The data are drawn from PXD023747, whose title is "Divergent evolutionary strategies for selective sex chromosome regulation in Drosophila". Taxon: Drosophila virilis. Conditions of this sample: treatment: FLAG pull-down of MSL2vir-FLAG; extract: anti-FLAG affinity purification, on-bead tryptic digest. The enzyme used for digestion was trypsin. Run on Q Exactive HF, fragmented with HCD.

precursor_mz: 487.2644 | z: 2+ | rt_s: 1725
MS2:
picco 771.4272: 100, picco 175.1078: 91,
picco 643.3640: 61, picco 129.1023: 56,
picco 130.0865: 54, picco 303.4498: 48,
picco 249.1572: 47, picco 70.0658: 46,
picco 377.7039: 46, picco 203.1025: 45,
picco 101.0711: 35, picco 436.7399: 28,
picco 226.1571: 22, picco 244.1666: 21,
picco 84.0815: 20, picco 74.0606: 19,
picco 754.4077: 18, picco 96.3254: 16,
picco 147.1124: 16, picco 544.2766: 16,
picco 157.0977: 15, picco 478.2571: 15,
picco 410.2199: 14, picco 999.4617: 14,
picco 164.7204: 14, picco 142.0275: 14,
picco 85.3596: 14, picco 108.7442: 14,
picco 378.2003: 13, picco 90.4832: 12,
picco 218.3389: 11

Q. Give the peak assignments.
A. imm. P at 70.0658, a1 at 74.0606, imm. K-17 at 84.0815, imm. Q at 101.0711, y1-18 at 129.1023, y1-17 at 130.0865, y1 at 147.1124, a2 at 175.1078, b2 at 203.1025, y2 at 244.1666, y6-17^2+ at 377.7039, y7^2+ at 436.7399, parent-18^2+ at 478.2571, b5 at 544.2766, y5 at 643.3640, y6-17 at 754.4077, y6 at 771.4272

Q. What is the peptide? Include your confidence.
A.
* TTQGRWPK - 0.99

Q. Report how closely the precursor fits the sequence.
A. The m/z calculates to 487.2643, so the error is +0.1 ppm.

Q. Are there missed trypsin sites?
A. Yes: after R5 (1 in all).

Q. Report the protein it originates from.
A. Large ribosomal subunit protein uL22 (Dvir\GJ16610, B4M6M3), residues 78 to 85 (shared; other genes: 1).